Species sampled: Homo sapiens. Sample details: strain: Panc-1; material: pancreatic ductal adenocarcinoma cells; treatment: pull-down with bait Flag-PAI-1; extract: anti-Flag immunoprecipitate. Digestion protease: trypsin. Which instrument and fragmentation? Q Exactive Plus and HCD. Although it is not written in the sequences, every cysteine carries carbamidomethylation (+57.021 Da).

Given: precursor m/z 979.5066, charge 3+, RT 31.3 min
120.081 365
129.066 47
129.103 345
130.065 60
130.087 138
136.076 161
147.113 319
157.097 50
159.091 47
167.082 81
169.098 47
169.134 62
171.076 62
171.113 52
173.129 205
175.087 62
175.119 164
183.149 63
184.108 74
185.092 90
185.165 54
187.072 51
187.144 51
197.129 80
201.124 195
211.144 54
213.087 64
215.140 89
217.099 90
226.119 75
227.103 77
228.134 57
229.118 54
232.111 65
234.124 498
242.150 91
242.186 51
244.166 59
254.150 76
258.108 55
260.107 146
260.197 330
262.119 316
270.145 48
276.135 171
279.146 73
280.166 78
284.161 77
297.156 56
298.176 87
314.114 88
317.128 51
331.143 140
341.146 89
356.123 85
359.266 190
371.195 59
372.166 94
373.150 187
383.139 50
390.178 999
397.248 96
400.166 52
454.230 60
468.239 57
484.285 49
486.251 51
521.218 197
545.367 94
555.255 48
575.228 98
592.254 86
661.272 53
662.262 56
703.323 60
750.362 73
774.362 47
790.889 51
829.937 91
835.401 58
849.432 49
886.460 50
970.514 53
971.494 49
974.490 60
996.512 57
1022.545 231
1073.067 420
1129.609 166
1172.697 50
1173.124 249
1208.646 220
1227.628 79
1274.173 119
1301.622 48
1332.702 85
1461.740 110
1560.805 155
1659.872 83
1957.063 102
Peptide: NFQMASITSPSLVVECGGERVESVVIK (prob. 99%)
PTMs: only the fixed ones; Chemical formula: C126H210N34O42S2; Calculated monoisotopic mass: 2935.4783 Da; Intensity explained: 71%; Bonds covered: 16 of 26; Neutral mass: 2935.498 Da; Order taken from the database: N1-F2, P10-L12, C16-E22, S23-V24
Fragment assignments: 147.113 y1; 260.197 y2; 359.266 y3; 545.367 y5; 1332.702 y12; 1461.740 y13; 1560.805 y14; 1659.872 y15; 1957.063 y18; 1022.545 y19^2+; 1073.067 y20^2+; 1129.609 y21^2+; 1173.124 y22^2+; 1208.646 y23^2+; 1274.173 y24^2+; 262.119 b2; 390.178 b3; 521.218 b4; 592.254 b5; 129.103 y1-H2O; 130.087 y1-NH3; 242.186 y2-H2O; 970.514 y18-NH3^2+; 372.166 b3-H2O; 373.150 b3-NH3; 575.228 b5-NH3; 661.272 b6-H2O; 662.262 b6-NH3; 774.362 b7-H2O; 234.124 a2; 157.097 int. SP-CO; 167.082 int. SP-H2O; 173.129 int. SI-CO; 185.092 int. SP; 187.072 int. GE; 187.144 int. IT-CO; 197.129 int. IT-H2O; 201.124 int. SI; 215.140 int. IT; 229.118 int. VE; 232.111 int. QM-CO; 260.107 int. QM; 276.135 int. FQ; 280.166 int. PSL-H2O; 298.176 int. PSL; 331.143 int. QMA; 397.248 int. PSLV; 120.081 imm. F